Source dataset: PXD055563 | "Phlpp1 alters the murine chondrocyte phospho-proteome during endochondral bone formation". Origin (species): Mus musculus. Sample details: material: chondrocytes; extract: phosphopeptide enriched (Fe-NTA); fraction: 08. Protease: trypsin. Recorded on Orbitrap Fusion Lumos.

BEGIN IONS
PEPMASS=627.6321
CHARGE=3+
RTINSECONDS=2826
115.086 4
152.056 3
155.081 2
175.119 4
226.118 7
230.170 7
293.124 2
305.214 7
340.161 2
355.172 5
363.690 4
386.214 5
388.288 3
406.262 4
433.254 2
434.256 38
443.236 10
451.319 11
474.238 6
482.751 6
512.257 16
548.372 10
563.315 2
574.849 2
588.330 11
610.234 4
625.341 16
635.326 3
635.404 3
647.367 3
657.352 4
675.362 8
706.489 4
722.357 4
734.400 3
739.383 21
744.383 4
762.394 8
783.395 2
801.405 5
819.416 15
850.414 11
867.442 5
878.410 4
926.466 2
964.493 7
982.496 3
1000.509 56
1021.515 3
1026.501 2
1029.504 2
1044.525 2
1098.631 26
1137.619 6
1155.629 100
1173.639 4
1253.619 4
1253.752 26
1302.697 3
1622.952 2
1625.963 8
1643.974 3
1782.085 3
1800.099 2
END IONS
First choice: (+304.21)-EPGSSGPQNLS(+79.97)GPGGR (secure)
Mods: a TMTpro tag on the N-terminus and phosphorylation on S11 | Matched intensity: 37% | Backbone bonds with an ion: 10 of 15 | Source protein: Nonsense-mediated mRNA decay factor SMG9 (Smg9, Q9DB90) | Residues: 22-37 | Order not fixed by the main ion series: P2-G3, P7-Q8, N9-L10, P13-G15
Fragment ions: 434.256 = b1; 739.383 = y8-H3PO4; 625.341 = y7-H3PO4; 512.257 = y6-H3PO4; 819.416 = b6; 588.330 = b3; 443.236 = y5; 762.394 = b5; 675.362 = b4; 964.493 = y10-H3PO4; 305.214 = tag ion; 482.751 = y10-H3PO4++; 386.214 = y4; 867.442 = y9-H3PO4; 801.405 = b6-H2O; 610.234 = y6; 175.119 = y1; 657.352 = b4-H2O; 406.262 = a1; 744.383 = b5-H2O; 734.400 = a5; 647.367 = a4; 1021.515 = y11-H3PO4; 340.161 = internal PQN; 1044.525 = b8